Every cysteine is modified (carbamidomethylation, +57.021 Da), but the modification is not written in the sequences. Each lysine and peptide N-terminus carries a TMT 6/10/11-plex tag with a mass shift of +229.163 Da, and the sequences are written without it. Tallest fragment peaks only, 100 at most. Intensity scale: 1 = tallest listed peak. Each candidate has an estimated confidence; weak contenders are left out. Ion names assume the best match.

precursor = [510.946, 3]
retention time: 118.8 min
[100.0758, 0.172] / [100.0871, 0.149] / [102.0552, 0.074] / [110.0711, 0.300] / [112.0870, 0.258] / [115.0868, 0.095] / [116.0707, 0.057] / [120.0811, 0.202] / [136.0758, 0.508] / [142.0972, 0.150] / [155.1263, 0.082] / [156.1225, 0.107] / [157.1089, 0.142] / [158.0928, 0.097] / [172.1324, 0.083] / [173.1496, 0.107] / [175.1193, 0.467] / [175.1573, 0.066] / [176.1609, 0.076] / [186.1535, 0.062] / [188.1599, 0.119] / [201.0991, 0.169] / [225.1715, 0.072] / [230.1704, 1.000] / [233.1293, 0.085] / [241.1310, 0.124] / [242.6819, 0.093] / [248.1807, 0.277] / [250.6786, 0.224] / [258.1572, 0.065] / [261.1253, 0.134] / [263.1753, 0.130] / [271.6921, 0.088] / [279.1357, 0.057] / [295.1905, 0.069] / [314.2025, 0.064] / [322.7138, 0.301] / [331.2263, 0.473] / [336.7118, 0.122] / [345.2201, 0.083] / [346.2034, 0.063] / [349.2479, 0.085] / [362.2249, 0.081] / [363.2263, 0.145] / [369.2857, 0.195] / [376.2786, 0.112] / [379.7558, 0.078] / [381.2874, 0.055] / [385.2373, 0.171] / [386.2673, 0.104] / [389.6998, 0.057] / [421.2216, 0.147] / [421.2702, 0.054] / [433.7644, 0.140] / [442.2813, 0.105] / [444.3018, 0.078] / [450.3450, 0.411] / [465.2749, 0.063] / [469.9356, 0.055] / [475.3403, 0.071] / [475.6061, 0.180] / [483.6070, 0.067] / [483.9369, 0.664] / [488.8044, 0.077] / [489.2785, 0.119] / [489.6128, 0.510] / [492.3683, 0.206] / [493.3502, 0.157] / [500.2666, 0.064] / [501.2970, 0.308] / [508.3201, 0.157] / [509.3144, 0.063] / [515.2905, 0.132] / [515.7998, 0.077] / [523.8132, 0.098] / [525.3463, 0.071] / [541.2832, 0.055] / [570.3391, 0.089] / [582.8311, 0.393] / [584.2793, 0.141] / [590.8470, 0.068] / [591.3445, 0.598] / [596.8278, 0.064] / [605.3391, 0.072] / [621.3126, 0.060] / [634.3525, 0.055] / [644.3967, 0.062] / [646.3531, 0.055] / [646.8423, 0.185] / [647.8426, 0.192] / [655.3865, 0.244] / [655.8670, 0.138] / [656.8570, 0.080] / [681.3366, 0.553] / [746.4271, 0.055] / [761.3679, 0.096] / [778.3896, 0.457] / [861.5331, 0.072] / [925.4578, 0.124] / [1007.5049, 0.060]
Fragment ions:
y1 +R	175.1193
b1 +R	386.2673
b2(2+) +R	271.6921
b3(2+) +F	345.2201
b5(2+) +PP	442.2813
b6(2+) +Y	523.8132
b7(2+) +Y	605.3391
y1-18	157.1089
y1-17	158.0928
y2-64	258.1572
y3-64	421.2216
y5-64	681.3366
y6-64	778.3896
y7-64	925.4578
b2-17	525.3463
b2-17(2+)	263.1753
b3-17(2+)	336.7118
b4-17(2+)	385.2373
b5-17(2+)	433.7644
b6-17(2+)	515.2905
b7-17(2+)	596.8278
precursor-64(3+)	489.6128
Imm-R-17	112.0870
Imm-F	120.0811
Imm-Y	136.0758
intact tag	230.1704
First choice: RRFPPYYM(+15.99)R
Estimated confidence: firm
PTMs: oxidation on M8
Monoisotopic mass: 1529.8128 Da
Intensity explained: 37%
Cleavages seen: 7 of 8
From protein: Y-box-binding protein 1 (Ybx1, P62960)
Species: Mus musculus
Neutral mass: 1529.816 Da
Stretches of unproven order: none

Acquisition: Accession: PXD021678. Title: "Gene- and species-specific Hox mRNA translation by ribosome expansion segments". The sample comes from Mus musculus. The sample: strain: C3H/10T1/2; material: cell lysate; extract: 4xS1m aptamer RNA pulldown, RNase A eluate. The digest was prepared with trypsin. The fragmentation method was HCD, and the measurements were made on LTQ Orbitrap Elite.